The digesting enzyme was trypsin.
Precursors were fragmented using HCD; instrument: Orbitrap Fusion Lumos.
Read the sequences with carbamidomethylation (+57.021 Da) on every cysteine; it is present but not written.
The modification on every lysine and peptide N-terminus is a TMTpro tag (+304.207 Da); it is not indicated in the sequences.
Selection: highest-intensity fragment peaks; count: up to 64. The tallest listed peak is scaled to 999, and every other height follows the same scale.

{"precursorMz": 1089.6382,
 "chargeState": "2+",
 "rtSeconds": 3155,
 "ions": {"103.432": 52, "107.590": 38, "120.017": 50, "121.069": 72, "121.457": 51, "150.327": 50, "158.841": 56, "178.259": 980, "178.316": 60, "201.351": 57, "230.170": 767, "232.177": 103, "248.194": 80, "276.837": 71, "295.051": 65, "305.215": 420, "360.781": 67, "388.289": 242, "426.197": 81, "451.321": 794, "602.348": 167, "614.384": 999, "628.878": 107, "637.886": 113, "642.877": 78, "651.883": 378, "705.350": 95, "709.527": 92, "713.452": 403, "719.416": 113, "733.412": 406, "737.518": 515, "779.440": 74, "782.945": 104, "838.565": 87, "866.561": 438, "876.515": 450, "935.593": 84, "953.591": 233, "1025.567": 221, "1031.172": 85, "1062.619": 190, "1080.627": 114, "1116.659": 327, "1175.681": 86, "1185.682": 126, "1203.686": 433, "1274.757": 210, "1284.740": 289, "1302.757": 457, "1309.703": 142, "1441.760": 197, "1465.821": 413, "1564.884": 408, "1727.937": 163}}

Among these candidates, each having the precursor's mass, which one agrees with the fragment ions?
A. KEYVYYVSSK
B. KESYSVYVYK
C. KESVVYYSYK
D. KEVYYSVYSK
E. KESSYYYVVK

B, sequence KESYSVYVYK. Ion types: b and y; matched: 5 for A, 19 for B, 9 for C, 5 for D and 8 for E.

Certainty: 99%
Assignments: 451.321: y1 +K, 614.384: y2 +Y, 713.452: y3 +V, 876.515: y4 +Y, 1062.619: y6 +SV, 1441.760: y9 +ESY, 737.518: b1 +K, 866.561: b2 +E, 953.591: b3 +S, 1116.659: b4 +Y, 1203.686: b5 +S, 602.348: b5++, 1302.757: b6 +V, 651.883: b6++, 1465.821: b7 +Y, 733.412: b7++, 1564.884: b8 +V, 782.945: b8++, 1727.937: b9 +Y, 1185.682: b5-H2O, 1284.740: b6-H2O, 642.877: b6-H2O++, 709.527: a1, 838.565: a2, 1274.757: a6, 1080.627: parent-H2O++, 305.215: intact tag